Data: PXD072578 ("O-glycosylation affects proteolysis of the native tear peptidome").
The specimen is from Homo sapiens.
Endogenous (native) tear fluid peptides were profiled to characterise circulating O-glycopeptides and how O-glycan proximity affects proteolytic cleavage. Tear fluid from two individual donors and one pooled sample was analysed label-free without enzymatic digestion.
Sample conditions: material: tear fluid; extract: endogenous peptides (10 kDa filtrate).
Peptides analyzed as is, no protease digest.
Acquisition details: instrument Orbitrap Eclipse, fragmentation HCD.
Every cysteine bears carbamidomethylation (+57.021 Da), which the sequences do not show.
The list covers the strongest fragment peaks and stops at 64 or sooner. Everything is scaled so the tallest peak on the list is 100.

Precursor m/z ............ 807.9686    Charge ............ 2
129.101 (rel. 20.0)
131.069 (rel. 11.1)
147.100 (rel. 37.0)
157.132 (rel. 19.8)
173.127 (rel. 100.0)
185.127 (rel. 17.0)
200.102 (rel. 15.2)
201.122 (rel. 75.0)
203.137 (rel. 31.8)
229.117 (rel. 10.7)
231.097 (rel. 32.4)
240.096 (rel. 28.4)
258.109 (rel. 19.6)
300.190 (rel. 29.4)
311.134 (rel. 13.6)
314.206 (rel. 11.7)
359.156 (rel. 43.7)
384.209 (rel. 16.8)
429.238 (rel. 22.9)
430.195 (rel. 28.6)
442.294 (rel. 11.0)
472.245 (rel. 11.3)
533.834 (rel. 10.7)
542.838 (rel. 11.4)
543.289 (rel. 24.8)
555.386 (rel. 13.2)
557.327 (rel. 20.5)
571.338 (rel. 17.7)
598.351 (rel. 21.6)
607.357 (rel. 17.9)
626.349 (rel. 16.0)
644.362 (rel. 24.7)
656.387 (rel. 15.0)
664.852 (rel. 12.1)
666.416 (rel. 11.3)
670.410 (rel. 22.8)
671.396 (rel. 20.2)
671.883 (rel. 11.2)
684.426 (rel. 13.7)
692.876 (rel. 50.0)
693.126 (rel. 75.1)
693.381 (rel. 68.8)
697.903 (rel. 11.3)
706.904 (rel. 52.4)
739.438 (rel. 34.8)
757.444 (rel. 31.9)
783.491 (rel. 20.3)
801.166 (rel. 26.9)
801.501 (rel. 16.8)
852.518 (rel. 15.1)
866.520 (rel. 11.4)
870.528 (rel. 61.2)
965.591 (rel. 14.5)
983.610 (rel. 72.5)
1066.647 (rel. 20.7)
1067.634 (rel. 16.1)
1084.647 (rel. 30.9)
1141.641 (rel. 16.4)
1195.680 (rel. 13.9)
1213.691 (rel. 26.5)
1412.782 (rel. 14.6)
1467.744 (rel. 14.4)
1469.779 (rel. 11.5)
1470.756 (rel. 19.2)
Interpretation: SIVEKSILLTEQALA
Reliability: 99%
Formula: C72H127N17O24
Cleavages seen: 12 of 14
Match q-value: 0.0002
Protein's organism: Homo sapiens
Precursor neutral mass: 1613.923 Da
Assigned peaks:
a2	173.127
y2-H2O	185.127
QA internal	200.102
b2	201.122
y2	203.137
VE internal	229.117
TE internal	231.097
EQ-H2O internal	240.096
EQ internal	258.109
b3	300.190
SIL internal	314.206
TEQ internal	359.156
b4	429.238
TEQA internal	430.195
b10-H2O(2+)	533.834
b10(2+)	542.838
b5	557.327
b11-H2O(2+)	598.351
b11(2+)	607.357
b6-H2O	626.349
b6	644.362
b12(2+)	671.396
b13-H2O(2+)	697.903
b13(2+)	706.904
b7-H2O	739.438
b7	757.444
b8-H2O	852.518
b8	870.528
b9-H2O	965.591
b9	983.610
b10-H2O	1066.647
b10-NH3	1067.634
b10	1084.647
b11-H2O	1195.680
b11	1213.691
b13	1412.782